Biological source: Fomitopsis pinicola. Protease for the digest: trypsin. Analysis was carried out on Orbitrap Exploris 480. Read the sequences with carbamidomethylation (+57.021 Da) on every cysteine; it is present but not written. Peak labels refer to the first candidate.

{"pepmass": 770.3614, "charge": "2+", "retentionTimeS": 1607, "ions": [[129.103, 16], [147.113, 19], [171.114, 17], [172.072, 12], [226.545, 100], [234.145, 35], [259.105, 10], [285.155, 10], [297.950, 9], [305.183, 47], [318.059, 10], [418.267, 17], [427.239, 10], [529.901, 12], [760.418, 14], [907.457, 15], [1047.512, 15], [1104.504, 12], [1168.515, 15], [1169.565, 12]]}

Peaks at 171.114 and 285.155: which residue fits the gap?
The spacing comes out at 114.041. That corresponds to asparagine (N), residue mass 114.043.

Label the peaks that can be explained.
y1 147.113, y2 234.145, y3 305.183, y4 418.267, y7 760.418, y8 907.457, b2 171.114, b3 285.155, y1-18 129.103, y10-64 1047.512, internal-GN 172.072, internal-GNS 259.105

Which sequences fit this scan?
IGNSGGM[Oxidation]M[Oxidation]DNIIASK [near certain, 99%]